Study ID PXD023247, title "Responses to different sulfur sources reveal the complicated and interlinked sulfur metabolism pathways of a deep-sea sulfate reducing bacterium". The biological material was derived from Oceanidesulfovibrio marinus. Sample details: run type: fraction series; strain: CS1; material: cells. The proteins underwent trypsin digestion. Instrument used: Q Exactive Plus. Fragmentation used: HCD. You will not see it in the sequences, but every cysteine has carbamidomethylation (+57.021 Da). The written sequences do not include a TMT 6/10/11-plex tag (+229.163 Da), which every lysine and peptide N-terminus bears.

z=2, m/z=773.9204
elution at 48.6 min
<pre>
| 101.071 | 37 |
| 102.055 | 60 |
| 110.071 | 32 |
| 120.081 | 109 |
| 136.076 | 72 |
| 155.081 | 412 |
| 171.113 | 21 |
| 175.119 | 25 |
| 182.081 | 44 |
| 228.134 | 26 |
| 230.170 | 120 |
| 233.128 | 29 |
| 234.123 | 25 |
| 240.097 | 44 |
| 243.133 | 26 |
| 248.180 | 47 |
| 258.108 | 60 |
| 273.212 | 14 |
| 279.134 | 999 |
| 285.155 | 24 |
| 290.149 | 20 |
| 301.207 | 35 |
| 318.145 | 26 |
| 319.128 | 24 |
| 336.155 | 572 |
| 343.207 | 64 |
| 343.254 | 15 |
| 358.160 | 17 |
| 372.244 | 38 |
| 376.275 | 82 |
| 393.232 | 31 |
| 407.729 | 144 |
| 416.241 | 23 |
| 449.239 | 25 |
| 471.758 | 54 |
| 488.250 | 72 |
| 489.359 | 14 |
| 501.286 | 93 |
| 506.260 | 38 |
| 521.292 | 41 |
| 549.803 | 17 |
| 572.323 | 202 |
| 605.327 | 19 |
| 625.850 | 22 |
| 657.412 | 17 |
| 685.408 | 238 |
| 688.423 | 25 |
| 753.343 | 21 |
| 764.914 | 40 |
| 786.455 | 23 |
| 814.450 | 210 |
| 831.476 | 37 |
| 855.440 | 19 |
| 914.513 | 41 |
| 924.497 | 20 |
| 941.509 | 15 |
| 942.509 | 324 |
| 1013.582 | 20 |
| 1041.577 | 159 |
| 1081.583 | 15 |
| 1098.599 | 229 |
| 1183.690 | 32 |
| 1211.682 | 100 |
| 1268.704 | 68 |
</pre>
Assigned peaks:
y1 +Y 182.081
y2 +P 279.134
y3 +G 336.155
y4 +L 449.239
y5 +G 506.260
y6 +V 605.327
b1 +A 301.207
b2 +A 372.244
b3 +E 501.286
b4 +A 572.323
b5 +L 685.408
b6 +E 814.450
b7 +Q 942.509
b8 +V 1041.577
b9 +G 1098.599
b10 +L 1211.682
b11 +G 1268.704
y3-H2O 318.145
b7-H2O 924.497
a1 273.212
a5 657.412
a6 786.455
a7 914.513
a8 1013.582
a10 1183.690
p-H2O++ 764.914
GP internal 155.081
GL internal 171.113
QV internal 228.134
EQ-H2O internal 240.097
LE internal 243.133
EQ internal 258.108
QVG internal 285.155
Q immonium 101.071
E immonium 102.055
Y immonium 136.076
intact tag 230.170
Candidate sequences: {"AAEALEQVGLGPY": 0.99}
Modifications: only the fixed ones; Chemical formula: C67[13C]4H112N15[15N]O22; Precursor mass error: +1.3 ppm; Share of listed intensity explained: 81%; Bonds covered: 12 of 12; Neutral mass: 1545.826 Da; Peptide ends: one end was not made by the enzyme; Stretches of unproven order: none